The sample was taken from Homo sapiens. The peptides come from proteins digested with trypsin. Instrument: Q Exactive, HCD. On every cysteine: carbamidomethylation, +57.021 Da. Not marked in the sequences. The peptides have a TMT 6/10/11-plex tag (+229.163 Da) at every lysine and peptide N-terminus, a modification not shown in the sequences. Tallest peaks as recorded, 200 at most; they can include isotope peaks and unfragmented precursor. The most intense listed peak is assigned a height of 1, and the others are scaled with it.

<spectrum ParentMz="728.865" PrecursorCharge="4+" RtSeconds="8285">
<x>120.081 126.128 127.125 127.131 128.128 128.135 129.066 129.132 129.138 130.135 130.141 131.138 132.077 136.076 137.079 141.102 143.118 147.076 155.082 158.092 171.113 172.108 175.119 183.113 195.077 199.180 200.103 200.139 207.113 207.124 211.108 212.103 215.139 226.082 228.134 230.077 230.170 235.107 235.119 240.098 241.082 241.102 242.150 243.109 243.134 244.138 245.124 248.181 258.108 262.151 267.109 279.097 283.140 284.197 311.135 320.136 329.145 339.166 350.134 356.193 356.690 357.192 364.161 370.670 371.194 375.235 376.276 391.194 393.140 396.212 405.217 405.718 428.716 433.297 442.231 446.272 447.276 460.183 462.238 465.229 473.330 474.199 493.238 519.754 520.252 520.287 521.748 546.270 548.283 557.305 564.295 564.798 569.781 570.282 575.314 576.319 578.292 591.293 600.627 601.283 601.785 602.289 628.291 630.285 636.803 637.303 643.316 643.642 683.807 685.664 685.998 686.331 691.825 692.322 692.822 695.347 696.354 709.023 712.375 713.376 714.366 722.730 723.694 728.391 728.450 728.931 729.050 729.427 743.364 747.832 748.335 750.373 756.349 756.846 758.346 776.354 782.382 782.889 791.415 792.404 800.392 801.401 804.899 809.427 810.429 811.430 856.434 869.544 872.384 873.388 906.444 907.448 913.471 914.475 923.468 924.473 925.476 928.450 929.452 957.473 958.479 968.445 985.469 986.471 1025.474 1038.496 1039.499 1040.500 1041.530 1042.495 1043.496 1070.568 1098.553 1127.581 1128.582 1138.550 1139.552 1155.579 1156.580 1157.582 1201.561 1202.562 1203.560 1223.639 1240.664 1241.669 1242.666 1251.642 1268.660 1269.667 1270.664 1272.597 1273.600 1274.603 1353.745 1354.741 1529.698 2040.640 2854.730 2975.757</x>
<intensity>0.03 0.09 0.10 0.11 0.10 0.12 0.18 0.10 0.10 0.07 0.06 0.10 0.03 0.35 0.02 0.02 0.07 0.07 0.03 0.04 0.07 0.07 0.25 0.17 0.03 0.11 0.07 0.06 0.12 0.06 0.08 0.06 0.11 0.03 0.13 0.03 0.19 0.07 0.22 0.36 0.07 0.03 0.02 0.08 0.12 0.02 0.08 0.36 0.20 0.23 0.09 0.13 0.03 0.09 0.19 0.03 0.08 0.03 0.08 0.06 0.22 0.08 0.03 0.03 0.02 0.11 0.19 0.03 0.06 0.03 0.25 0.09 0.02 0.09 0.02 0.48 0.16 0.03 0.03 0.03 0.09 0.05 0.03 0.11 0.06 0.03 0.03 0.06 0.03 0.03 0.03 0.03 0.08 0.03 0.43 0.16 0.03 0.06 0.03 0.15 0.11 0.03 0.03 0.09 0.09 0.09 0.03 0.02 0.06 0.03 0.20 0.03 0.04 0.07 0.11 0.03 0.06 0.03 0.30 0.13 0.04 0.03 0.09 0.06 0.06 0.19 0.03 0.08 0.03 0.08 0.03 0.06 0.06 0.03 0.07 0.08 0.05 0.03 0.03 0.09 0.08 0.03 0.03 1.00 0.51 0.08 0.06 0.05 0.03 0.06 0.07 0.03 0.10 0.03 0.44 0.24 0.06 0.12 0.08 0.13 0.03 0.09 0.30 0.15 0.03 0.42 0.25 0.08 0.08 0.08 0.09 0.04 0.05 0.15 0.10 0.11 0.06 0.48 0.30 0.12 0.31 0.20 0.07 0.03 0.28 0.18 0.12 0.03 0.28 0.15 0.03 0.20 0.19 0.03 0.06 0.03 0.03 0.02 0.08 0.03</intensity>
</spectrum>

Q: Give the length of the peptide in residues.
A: Residue count: 23.

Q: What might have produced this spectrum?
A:
  QSQREELGLIEQAYDNPHEALSR (good)

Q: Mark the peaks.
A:
* 126.128 = tag reporter
* 127.125 = tag reporter
* 127.131 = tag reporter
* 128.128 = tag reporter
* 128.135 = tag reporter
* 129.132 = tag reporter
* 129.138 = tag reporter
* 130.135 = tag reporter
* 130.141 = tag reporter
* 131.138 = tag reporter
* 136.076 = imm Y
* 137.079 = imm Y 13C
* 143.118 = LG-CO internal
* 158.092 = y1-NH3
* 171.113 = LG internal
* 172.108 = QA-CO internal
* 175.119 = y1
* 200.103 = QA internal
* 207.113 = AY-CO internal
* 207.124 = PH-CO internal
* 212.103 = NP internal
* 215.139 = EL-CO internal
* 230.077 = DN internal
* 230.170 = intact tag
* 235.107 = AY internal
* 235.119 = PH internal
* 240.098 = EQ-H2O internal
* 241.102 = EQ-H2O internal 13C
* 243.134 = EL internal
* 244.138 = EL internal 13C
* 245.124 = y2-NH3
* 258.108 = EQ internal
* 262.151 = y2
* 267.109 = HE internal
* 279.097 = YD internal
* 284.197 = LGL internal
* 311.135 = EQA-H2O internal
* 329.145 = EQA internal
* 350.134 = AYD internal
* 356.690 = y6++
* 357.192 = y6++ 13C
* 364.161 = PHE internal
* 371.194 = IEQ internal
* 375.235 = y3
* 393.140 = YDN internal
* 396.212 = y7-H2O++
* 405.217 = y7++
* 405.718 = y7++ 13C
* 442.231 = IEQA internal
* 446.272 = y4
* 447.276 = y4 13C
* 462.238 = y8++
* 519.754 = y9++
* 520.252 = y9++ 13C
* 548.283 = PHEAL internal
* 557.305 = y5-H2O
* 575.314 = y5
* 576.319 = y5 13C
* 601.283 = y10++
* 601.785 = y10++ 13C
* 602.289 = y10++ 13C2
* 628.291 = y11-NH3++
* 636.803 = y11++
* 637.303 = y11++ 13C
* 691.825 = y12-H2O++
* 692.322 = y12-NH3++
* 692.822 = y12-NH3++ 13C
* 695.347 = y6-NH3
* 712.375 = y6
* 713.376 = y6 13C
* 756.349 = y13-H2O++
* 756.846 = y13-H2O++ 13C
* 791.415 = y7-H2O
* 792.404 = y7-NH3
* 809.427 = y7
* 810.429 = y7 13C
* 811.430 = y7 13C2
* 906.444 = y8-NH3
* 907.448 = y8-NH3 13C
* 923.468 = y8
* 924.473 = y8 13C
* 925.476 = y8 13C2
* 1038.496 = y9
* 1039.499 = y9 13C
* 1040.500 = y9 13C2
* 1201.561 = y10
* 1202.562 = y10 13C
* 1203.560 = y10 13C2
* 1272.597 = y11
* 1273.600 = y11 13C
* 1274.603 = y11 13C2
* 1529.698 = y13